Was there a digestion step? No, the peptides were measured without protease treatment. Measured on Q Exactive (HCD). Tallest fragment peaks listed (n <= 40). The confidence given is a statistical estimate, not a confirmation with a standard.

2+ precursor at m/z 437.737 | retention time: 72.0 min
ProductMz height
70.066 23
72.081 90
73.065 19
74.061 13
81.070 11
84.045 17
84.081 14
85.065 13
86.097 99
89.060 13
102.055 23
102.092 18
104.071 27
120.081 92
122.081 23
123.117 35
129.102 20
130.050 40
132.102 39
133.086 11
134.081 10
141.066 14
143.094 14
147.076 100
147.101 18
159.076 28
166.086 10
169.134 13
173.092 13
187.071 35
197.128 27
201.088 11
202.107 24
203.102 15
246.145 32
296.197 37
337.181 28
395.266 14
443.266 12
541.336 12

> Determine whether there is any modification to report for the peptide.
No modification to report.

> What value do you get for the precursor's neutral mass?
Applying (m/z − 1.00728) × 2 yields 873.459 Da.

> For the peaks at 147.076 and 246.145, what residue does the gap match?
The interval measures 99.069 and matches valine (V), residue mass 99.068.

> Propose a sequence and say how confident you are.
GEFPVVVQ
ID confidence: 0.98

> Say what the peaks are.
70.07 (Imm-P), 72.08 (Imm-V), 84.05 (Imm-E-H2O), 102.06 (Imm-E), 120.08 (Imm-F), 130.05 (y1-NH3), 147.08 (y1), 159.08 (a2), 169.13 (int. PV-CO), 187.07 (b2), 197.13 (int. PV), 246.15 (y2), 296.20 (int. PVV), 395.27 (int. PVVV), 443.27 (int. FPVV), 541.34 (y5)

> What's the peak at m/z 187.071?
m/z 187.071 corresponds to b2, i.e. the first 2 residues (GE), charge 1+.